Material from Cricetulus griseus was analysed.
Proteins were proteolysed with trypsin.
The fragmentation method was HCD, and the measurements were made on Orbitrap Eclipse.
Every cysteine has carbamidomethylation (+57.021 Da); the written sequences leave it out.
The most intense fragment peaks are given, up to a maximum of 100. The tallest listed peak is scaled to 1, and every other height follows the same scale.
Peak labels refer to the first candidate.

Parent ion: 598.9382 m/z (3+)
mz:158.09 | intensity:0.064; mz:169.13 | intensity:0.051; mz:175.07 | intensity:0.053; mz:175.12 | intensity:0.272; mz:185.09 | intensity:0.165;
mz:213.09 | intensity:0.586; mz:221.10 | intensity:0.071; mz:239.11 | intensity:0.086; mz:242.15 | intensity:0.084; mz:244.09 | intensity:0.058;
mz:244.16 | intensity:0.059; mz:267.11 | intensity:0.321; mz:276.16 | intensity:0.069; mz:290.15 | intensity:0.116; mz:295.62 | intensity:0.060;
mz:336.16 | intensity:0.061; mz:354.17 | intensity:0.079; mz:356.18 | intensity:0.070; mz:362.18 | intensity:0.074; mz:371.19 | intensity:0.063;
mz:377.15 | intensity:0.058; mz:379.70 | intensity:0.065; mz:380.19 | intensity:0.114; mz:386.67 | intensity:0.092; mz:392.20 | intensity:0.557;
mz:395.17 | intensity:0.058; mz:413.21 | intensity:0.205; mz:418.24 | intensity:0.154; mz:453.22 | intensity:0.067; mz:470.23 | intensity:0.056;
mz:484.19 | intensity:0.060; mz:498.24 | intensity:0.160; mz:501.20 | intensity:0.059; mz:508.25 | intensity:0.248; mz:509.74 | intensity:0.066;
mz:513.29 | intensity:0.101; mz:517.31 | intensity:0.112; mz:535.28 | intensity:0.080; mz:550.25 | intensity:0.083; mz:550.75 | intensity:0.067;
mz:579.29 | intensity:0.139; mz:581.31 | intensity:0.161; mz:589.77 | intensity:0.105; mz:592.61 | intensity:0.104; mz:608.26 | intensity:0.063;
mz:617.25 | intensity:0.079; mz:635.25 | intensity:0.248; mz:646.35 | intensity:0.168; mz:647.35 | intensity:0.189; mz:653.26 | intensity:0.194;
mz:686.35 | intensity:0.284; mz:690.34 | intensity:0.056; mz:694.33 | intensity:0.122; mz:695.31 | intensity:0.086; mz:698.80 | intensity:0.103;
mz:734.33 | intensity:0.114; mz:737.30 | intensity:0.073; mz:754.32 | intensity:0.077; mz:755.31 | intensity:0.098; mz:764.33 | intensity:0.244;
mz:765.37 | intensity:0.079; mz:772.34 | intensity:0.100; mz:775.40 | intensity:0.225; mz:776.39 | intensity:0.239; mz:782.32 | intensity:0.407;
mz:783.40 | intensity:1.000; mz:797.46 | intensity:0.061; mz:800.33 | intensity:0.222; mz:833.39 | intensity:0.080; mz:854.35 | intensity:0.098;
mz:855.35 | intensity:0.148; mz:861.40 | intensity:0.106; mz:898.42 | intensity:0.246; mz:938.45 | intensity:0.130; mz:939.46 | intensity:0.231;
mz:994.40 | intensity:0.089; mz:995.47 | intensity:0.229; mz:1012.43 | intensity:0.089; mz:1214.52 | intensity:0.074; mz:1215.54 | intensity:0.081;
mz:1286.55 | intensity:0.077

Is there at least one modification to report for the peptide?
No modifications to list.

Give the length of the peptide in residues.
The peptide has 16 residues.

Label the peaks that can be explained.
y7 at 783.40, y7++ at 392.20, b7-H2O at 782.32, y6 at 686.35, int PSSVH at 508.25, b6-H2O at 635.25, y8 at 898.42, y9 at 995.47, b7 at 800.33, y3 at 413.21, b6 at 653.26, y5-H2O at 581.31, y9++ at 498.24, a7 at 772.34, b9 at 1012.43, b9-H2O at 994.40, y15++ at 833.39, y2 at 276.16, int PSSV at 371.19, b3-H2O at 377.15, b3 at 395.17

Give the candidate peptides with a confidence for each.
EQHNGSFPDPSSVHEK, probability 0.99

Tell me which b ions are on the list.
b3, b6, b7 and b9.

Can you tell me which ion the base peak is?
m/z 783.40 is labelled y7, which refers to the last 7 residues (PSSVHEK), charge 1+.